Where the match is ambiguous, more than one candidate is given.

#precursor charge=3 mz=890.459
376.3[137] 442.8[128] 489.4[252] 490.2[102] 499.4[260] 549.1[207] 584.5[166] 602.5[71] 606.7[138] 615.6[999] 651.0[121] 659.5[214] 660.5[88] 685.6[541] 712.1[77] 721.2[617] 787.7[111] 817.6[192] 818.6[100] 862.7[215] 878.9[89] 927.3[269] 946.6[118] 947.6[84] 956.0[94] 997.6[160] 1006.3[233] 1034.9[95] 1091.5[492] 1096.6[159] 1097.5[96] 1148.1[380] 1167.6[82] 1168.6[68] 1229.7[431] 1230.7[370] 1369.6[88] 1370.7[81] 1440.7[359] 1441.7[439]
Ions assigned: 376.3 y1 +K[TMT6plex], 489.4 y2 +L, 602.5 y3 +I, 659.5 y4 +G, 817.6 y6 +GT, 946.6 y7 +E, 1229.7 y10 +PGE, 615.6 y10^2, 651.0 y11^2 +A, 787.7 y14^2 +ASD, 442.8 b5^2, 997.6 b6 +L, 499.4 b6^2, 1096.6 b7 +V, 549.1 b7^2, 1167.6 b8 +A, 1369.6 b10 +SD, 685.6 b10^2, 1440.7 b11 +A, 721.2 b11^2, 862.7 b14^2 +PGE, 927.3 b15^2 +E, 1034.9 b18^2 +GTG, 1091.5 b19^2 +I, 712.1 b11-H2O^2, 584.5 b8^2 or y3-H2O, 1006.3 b17^2 or y18-NH3^2, 490.2 y2 13C, 660.5 y4 13C, 818.6 y6 13C, 947.6 y7 13C, 1097.5 b7 13C, 1168.6 b8 13C, 1230.7 y10 13C, 1370.7 b10 13C
Hits: {"[TMT6plex]-HC[Carbamidomethyl]DQNLVASDAPGEEGTGILK[TMT6plex]": "99%"}
Formula: C107[13C]8H187N29[15N]2O39S; Monoisotopic mass: 2668.3532 Da; Share of listed intensity explained: 87%; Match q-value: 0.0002; From protein: Myb/SANT-like DNA-binding domain-containing protein 7 (MSANTD7, A0A1W2PQ72); Protein positions: 120-140; Species: Homo sapiens; Neutral mass: 2668.355 Da

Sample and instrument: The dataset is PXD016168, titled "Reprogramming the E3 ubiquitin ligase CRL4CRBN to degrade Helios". Sample organism: Homo sapiens. Recorded for this sample: run type: fraction series; strain: Jurkat; material: cells; health: T-cell acute lymphoblastic leukemia cell line; time: 4 hours; tmt channels: vehicle (DMSO) x3, ALV1 1 µM, ALV2 1 µM; fraction: 24. Digestion was done with trypsin. Acquired on Orbitrap Fusion Lumos with CID. Fragment tolerance: 0.5 m/z.